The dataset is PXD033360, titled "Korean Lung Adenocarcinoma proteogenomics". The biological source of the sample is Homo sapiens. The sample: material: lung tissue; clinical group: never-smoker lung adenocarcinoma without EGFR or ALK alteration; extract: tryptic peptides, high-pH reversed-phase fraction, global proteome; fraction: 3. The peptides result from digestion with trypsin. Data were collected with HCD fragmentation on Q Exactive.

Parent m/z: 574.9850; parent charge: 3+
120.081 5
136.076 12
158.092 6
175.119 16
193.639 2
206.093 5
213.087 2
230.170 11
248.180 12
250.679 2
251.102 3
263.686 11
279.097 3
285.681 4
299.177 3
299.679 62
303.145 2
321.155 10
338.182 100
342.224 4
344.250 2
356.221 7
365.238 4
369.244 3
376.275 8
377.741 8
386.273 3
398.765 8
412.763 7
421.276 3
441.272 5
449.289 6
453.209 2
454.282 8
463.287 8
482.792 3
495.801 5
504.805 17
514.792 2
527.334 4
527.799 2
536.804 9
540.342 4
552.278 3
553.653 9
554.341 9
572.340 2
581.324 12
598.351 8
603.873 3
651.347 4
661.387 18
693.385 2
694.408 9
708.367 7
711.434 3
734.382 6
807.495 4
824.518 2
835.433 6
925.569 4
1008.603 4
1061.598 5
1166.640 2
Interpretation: (+229.16)-RPDLLTM(+15.99)VVDYR [confident]
Elemental formula: C73[13C]4H128N19[15N]O22S
Theoretical neutral mass: 1721.9337 Da
Intensity explained: 68%
Bonds covered: 10 of 11
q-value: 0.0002
From protein: Astrocytic phosphoprotein PEA-15 (PEA15, Q15121)
Protein positions: 72-83
Ions assigned:
136.076 → immonium Y
158.092 → y1-NH3
175.119 → y1
193.639 → b1++
213.087 → internal PD
230.170 → whole tag
251.102 → internal DY-CO
279.097 → internal DY
299.679 → b3++
321.155 → y2-NH3
338.182 → y2
356.221 → b4++
386.273 → b1
412.763 → b5++
453.209 → y3
454.282 → b6-H2O++
463.287 → b6++
527.799 → b7-H2O++
536.804 → b7++
552.278 → y4
553.653 → precursor-CH4SO+++
581.324 → b3-NH3
598.351 → b3
651.347 → y5
693.385 → b10++
694.408 → b4-NH3
711.434 → b4
734.382 → y6-CH4SO
807.495 → b5-NH3
824.518 → b5
835.433 → y7-CH4SO
925.569 → b6
1008.603 → b7-CH4SO
1061.598 → y9-CH4SO